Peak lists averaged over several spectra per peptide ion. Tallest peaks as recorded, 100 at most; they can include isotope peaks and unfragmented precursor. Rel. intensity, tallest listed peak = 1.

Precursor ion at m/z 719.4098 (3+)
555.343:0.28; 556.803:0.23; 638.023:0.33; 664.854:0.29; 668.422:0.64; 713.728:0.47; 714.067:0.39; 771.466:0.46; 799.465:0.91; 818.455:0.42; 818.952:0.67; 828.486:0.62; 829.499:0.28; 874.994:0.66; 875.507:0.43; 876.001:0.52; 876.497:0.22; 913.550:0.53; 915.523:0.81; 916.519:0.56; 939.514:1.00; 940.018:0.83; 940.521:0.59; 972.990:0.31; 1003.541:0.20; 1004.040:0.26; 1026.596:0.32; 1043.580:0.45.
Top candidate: KVVEVLMINSQSGPGLLFPK (high)
PTMs: none
Elemental formula: C99H166N24O27S
Calculated mass: 2155.2075 Da
Intensity explained: 62%
Cleavages seen: 8 of 19
Assignments: b7 799.465, y9 915.523, b17-NH3++ 874.994, b6 668.422, y8 828.486, y9 M+1 916.519, b17-NH3++ M+2 876.001, p-NH3+++ 713.728, y7 771.466, y10 1043.580, b17-NH3++ M+1 875.507, p-NH3+++ M+1 714.067, b9 1026.596, b12++ 664.854, y8 M+1 829.499, b5 555.343, y11-H2O++ 556.803, b17-NH3++ M+3 876.497

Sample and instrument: Taxon: Zea mays. Fragment ions were generated by CID.